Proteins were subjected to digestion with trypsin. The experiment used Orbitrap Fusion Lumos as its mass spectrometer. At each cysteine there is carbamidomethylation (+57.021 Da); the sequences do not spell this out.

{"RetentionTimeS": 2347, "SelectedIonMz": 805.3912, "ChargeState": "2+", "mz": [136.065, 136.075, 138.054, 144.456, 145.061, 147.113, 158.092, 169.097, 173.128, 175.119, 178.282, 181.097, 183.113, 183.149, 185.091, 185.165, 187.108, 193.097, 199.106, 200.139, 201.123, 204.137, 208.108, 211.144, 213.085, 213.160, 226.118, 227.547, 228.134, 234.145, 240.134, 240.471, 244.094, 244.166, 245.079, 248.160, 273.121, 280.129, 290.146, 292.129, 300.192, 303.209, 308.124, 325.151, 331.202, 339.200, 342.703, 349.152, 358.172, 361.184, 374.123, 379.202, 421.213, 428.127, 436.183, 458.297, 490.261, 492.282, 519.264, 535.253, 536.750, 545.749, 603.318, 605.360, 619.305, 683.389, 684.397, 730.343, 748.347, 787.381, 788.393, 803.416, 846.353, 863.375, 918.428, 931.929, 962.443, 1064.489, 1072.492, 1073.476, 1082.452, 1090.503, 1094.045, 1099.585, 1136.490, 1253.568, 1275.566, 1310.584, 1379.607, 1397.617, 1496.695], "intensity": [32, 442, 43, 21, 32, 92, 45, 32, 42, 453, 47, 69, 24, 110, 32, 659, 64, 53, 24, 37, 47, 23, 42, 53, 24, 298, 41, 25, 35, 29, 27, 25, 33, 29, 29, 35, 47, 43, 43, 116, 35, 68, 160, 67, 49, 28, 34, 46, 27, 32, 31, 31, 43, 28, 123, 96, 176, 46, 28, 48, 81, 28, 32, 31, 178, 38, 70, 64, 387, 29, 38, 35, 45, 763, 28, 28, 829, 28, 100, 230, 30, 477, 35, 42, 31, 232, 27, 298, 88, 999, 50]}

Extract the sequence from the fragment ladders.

Precursor m/z = 805.3912, charge = 2+, neutral mass = 1608.768 Da.

The y series is read from the C-terminus and starts from water plus a proton (19.018):
y1 175.119: +156.101 = R
y2 290.146: +115.027 = D
y4 490.261: +200.115 = perhaps L/I + S, or T + V (order unknown)
y5 619.305: +129.044 = E
y6 748.347: +129.042 = E
y7 863.375: +115.028 = D
y8 962.443: +99.068 = V
y9 1090.503: +128.060 = Q
y10 1253.568: +163.065 = Y
y11 1310.584: +57.016 = G
y12 1397.617: +87.033 = S
y13 1496.695: +99.078 = V
Between the last y ion and the whole peptide (MH+): 113.08 = L/I

The b series goes from the N-terminus, and its starting value is a proton (1.007):
b2 213.160: +212.153 = perhaps L/I + V (order unknown)
b3 300.192: +87.032 = S

Putting the steps together: LVSGYQVDEE(200.115 Da)DR. This is not a full sequence. L = Leu or Ile.

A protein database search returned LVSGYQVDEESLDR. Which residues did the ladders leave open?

The gap of 200.115 is SL, calculated 200.116.
The peptide's calculated mass is 1608.763 Da.

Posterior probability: 0.99
Ions assigned:
m/z 1397.617: y12
m/z 962.443: y8
m/z 863.375: y7
m/z 185.165: a2
m/z 1090.503: y9
m/z 175.119: y1
m/z 136.075: imm. Y
m/z 748.347: y6
m/z 213.160: b2
m/z 1310.584: y11
m/z 1253.568: y10
m/z 1073.476: y9-17
m/z 619.305: y5
m/z 490.261: y4
m/z 308.124: internal SGY
m/z 436.183: internal SGYQ
m/z 292.129: internal YQ
m/z 1072.492: y9-18
m/z 1379.607: y12-18
m/z 536.750: y9-18^2
m/z 187.108: internal VS
m/z 730.343: y6-18
m/z 1496.695: y13
m/z 273.121: y2-17
m/z 201.123: internal SL
m/z 349.152: internal GYQ
m/z 846.353: y7-17
m/z 158.092: y1-17
m/z 290.146: y2
m/z 173.128: internal SL-28
m/z 200.139: internal QV-28
m/z 300.192: b3
m/z 228.134: internal QV
m/z 169.097: internal VS-18
m/z 145.061: internal SG
m/z 245.079: internal DE
m/z 545.749: y9^2
m/z 339.200: b4-18
m/z 183.113: internal SL-18